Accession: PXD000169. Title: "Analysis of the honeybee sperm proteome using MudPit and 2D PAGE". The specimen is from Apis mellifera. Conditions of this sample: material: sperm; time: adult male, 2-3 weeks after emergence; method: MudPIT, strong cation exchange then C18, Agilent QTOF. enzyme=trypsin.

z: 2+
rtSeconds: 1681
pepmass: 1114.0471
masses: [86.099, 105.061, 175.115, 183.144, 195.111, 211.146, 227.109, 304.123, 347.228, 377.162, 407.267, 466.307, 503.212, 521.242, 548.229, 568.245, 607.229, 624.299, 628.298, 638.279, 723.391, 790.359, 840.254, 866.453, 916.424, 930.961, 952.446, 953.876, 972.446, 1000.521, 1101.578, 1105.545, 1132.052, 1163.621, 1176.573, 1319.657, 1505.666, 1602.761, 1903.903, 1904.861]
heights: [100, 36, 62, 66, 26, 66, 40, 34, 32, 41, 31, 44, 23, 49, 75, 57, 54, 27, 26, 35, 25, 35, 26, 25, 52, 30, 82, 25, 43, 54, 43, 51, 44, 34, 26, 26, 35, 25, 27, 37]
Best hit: LPLPVSDEGAFTPLEIEEDR
Conf.: 0.90
Other candidates: none found
Mods: none
Precursor mass error: -11.6 ppm
Explained intensity: 47%
Bonds covered: 9 of 19
Source protein: Enolase (102655754, A0A7M7LR35)
Residues: 204-223
Observed mass: 2226.080 Da
Cleavage: one end was not made by the enzyme
Peaks accounted for: 86.099 -> imm(L/I); 952.446 -> y17^2; 548.229 -> y4; 183.144 -> a2; 211.146 -> b2; 175.115 -> y1; 1000.521 -> y8; 1105.545 -> parent-NH3^2; 1101.578 -> y9; 790.359 -> y6; 1505.666 -> y13; 407.267 -> internal-PLPV; 1903.903 -> y17; 1319.657 -> y11; 1602.761 -> y14-H2O